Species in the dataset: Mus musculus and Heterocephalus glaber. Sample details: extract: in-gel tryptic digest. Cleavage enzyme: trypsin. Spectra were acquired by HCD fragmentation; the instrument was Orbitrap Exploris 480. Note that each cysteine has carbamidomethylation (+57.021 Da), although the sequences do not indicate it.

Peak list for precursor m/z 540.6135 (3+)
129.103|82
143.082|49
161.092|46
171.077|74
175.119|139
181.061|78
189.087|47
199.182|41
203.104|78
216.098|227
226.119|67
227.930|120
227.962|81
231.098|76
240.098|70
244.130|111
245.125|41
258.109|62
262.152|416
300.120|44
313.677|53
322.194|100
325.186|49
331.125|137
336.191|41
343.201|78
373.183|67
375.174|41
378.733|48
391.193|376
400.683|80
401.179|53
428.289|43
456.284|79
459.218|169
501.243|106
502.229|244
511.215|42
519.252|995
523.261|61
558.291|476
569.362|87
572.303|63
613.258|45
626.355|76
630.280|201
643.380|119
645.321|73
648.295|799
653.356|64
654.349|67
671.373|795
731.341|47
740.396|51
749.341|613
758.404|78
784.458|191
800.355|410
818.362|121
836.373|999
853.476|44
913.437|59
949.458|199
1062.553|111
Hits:
- SQDKVLLSTEQESR (99%)
Mods: none
Mass error: +1.5 ppm
Backbone bonds with an ion: 12 of 13
Precursor neutral mass: 1618.819 Da
Residues the ladder does not order: S1-Q2
Peaks accounted for: 161.092 is int. ST-CO | 171.077 is int. ST-H2O | 175.119 is y1+ | 189.087 is int. ST | 203.104 is int. TE-CO | 216.098 is b2+ | 231.098 is int. TE | 240.098 is int. EQ-H2O | 244.130 is int. DK | 245.125 is y2-NH3+ | 258.109 is int. EQ | 262.152 is y2+ | 331.125 is b3+ | 336.191 is b6++ | 373.183 is y3-H2O+ | 375.174 is y6++ | 391.193 is y3+ | 456.284 is int. DKVL | 459.218 is b4+ | 501.243 is y4-H2O+ | 502.229 is y4-NH3+ | 519.252 is y4+ | 523.261 is y9-NH3++ | 558.291 is b5+ | 572.303 is y10-H2O++ | 630.280 is y5-H2O+ | 643.380 is a6+ | 648.295 is y5+ | 653.356 is b6-H2O+ | 654.349 is b6-NH3+ | 671.373 is b6+ | 749.341 is y6+ | 784.458 is b7+ | 818.362 is y7-H2O+ | 836.373 is y7+ | 853.476 is b8-H2O+ | 949.458 is y8+